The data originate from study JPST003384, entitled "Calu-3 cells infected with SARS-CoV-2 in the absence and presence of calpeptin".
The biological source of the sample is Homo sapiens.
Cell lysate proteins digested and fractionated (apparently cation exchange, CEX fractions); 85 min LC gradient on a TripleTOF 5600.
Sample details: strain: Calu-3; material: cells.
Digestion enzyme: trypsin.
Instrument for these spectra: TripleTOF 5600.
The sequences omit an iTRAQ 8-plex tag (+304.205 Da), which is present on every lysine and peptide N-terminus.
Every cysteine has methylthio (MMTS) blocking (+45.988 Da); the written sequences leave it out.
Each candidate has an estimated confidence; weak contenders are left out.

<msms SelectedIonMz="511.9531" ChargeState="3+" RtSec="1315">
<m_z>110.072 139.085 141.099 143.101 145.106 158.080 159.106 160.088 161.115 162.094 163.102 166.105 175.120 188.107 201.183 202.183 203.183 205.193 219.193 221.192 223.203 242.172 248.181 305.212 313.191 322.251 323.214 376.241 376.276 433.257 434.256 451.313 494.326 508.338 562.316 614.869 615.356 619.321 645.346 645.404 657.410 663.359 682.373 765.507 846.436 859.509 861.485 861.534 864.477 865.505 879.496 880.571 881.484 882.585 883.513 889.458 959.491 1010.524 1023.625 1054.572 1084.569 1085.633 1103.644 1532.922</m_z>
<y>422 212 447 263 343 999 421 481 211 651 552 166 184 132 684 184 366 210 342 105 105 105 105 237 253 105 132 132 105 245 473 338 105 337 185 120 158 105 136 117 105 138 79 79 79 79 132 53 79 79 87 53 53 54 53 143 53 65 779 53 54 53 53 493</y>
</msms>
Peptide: EQTPEHGK
Reliability: 0.99
Share of listed intensity explained: 18% | Backbone bonds with an ion: 6 of 7 | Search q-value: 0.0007 | From protein: Ribosomal L1 domain-containing protein 1 (RSL1D1, O76021) | Position in protein: 338-345
Ions assigned: 110.072 -> H immonium, 305.212 -> whole tag, 434.256 -> b1, 451.313 -> y1, 508.338 -> y2, 562.316 -> b2, 645.346 -> b3-18, 645.404 -> y3, 663.359 -> b3, 889.458 -> b5